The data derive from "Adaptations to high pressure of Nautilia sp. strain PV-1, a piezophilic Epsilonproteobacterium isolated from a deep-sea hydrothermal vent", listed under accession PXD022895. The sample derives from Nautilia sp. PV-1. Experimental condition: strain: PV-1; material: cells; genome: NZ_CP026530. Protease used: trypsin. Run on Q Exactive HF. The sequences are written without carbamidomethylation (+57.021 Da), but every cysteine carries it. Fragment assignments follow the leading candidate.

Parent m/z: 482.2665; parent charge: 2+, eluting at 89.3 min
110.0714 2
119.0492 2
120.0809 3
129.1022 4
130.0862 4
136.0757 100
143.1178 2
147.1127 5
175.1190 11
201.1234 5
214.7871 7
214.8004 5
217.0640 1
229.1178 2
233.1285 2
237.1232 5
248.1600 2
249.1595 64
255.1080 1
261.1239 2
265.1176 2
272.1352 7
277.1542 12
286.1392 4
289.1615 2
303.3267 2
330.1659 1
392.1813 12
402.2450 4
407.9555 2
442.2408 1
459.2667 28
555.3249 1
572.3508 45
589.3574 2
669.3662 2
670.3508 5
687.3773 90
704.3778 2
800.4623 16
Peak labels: 175.1190 y1 +R, 289.1615 y2 +N, 402.2450 y3 +I, 459.2667 y4 +G, 572.3508 y5 +L, 687.3773 y6 +D, 800.4623 y7 +L, 277.1542 b2 +YL, 392.1813 b3 +D, 272.1352 y2-NH3, 442.2408 y4-NH3, 555.3249 y5-NH3, 669.3662 y6-H2O, 670.3508 y6-NH3, 249.1595 a2, 201.1234 internal-LD-CO, 229.1178 internal-LD, 286.1392 internal-DLG, 136.0757 imm(Y)
Putative peptide: YLDLGINR
Estimated confidence: 0.99
Precursor error: -0.1 ppm; Matched intensity: 88%; Bonds covered: 7 of 7; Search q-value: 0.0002; From protein: 1-(5-phosphoribosyl)-5-[(5-phosphoribosylamino)methylideneamino] imidazole-4-carboxamide isomerase (hisA, B9L7G2); Observed mass: 962.518 Da; Residues the ladder does not order: none